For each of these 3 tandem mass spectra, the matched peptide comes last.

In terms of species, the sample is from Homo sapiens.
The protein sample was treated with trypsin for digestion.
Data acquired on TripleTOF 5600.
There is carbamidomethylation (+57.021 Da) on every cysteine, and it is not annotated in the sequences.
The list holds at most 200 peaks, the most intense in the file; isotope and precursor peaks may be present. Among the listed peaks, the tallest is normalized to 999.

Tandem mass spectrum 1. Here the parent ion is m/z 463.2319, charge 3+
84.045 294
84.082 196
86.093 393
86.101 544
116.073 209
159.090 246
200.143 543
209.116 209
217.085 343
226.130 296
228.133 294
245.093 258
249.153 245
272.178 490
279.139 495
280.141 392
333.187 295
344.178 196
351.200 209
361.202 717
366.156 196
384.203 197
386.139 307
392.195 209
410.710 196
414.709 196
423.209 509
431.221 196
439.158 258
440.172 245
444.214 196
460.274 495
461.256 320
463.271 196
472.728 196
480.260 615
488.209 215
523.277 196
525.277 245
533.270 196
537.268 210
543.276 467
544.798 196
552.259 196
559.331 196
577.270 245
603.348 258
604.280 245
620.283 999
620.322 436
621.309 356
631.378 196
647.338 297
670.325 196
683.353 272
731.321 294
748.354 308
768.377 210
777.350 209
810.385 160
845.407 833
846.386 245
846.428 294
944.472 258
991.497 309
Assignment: NLSEVPQCVWR (0.99)
Formula: C60H94N18O18S
Matched intensity: 33%
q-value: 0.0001
Precursor neutral mass: 1386.674 Da
Residues whose order the peaks leave open: N1-L2, W10-R11
Peak assignments: [(84.045, "imm(E-H2O)"), (86.093, "imm(L/I)"), (159.090, "imm(W)"), (200.143, "a2"), (228.133, "b2"), (344.178, "y2-NH3"), (361.202, "y2"), (423.209, "y6(2+)"), (444.214, "b4"), (460.274, "y3"), (525.277, "b5-H2O"), (537.268, "y8(2+)"), (543.276, "b5"), (731.321, "y5-NH3"), (748.354, "y5"), (768.377, "b7"), (845.407, "y6"), (944.472, "y7")]

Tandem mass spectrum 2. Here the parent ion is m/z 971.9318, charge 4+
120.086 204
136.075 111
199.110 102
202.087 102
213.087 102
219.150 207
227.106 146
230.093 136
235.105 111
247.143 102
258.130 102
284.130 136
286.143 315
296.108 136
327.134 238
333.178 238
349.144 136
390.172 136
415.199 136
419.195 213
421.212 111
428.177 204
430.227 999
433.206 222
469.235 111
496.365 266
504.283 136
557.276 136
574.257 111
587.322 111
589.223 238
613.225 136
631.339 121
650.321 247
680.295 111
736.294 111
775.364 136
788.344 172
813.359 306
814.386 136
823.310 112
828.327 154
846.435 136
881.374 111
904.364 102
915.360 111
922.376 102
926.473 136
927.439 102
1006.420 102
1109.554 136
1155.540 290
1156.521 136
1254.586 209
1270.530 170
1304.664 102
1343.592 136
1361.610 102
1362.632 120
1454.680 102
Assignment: FVDGIVDNEDGVTPNDFDFSVSNFVDNLYGYPEGK (0.90)
Formula: C175H246N40O61
Matched intensity: 42%
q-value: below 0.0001
Precursor neutral mass: 3883.698 Da
Residues whose order the peaks leave open: F1-V2, D3-G4, I5-V6, D7-G11, V12-T13, P14-F24, D26-N27, L28-Y29, G30-Y31, E33-K35
Peak assignments: [(136.075, "imm(Y)"), (219.150, "a2"), (247.143, "b2"), (327.134, "internal PND"), (333.178, "y3"), (419.195, "b4"), (421.212, "internal FSVS"), (428.177, "internal TPND"), (430.227, "y4"), (589.223, "internal PNDFD"), (631.339, "b6"), (650.321, "y6"), (736.294, "internal PNDFDF"), (926.473, "y8"), (1155.540, "y10"), (1254.586, "y11"), (1343.592, "b13-H2O"), (1361.610, "b13"), (1362.632, "y24(2+)")]

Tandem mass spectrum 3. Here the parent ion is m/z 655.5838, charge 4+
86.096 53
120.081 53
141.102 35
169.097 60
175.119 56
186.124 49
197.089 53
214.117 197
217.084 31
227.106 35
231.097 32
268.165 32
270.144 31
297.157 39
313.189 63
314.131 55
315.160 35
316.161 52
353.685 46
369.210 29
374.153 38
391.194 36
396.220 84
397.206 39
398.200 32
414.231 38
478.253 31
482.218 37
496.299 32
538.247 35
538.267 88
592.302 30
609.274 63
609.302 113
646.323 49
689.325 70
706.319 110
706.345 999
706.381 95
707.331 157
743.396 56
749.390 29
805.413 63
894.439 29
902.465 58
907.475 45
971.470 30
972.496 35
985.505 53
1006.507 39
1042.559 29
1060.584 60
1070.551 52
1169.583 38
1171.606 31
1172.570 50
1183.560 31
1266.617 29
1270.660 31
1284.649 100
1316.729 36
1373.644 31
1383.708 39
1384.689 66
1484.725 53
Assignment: VNVTVDYIRPASPATETVPAFSER (0.90)
Formula: C116H183N31O38
Matched intensity: 56%
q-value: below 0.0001
Precursor neutral mass: 2618.306 Da
Residues whose order the peaks leave open: V1-N2, V5-R9, P10-T17, S22-E23
Peak assignments: [(86.096, "imm(L/I)"), (120.081, "imm(F)"), (141.102, "internal PA-CO"), (169.097, "internal PA"), (175.119, "y1"), (186.124, "a2"), (197.089, "b2-NH3"), (214.117, "b2"), (217.084, "internal SE"), (231.097, "internal TE"), (268.165, "internal VPA"), (270.144, "internal PAT"), (313.189, "b3"), (353.685, "y6(2+)"), (391.194, "y3"), (396.220, "b4-H2O"), (397.206, "b4-NH3"), (414.231, "b4"), (538.267, "y4"), (609.302, "y5"), (689.325, "y6-NH3"), (706.345, "y6"), (805.413, "y7"), (1042.559, "b9-H2O"), (1060.584, "b9"), (1373.644, "y13-H2O")]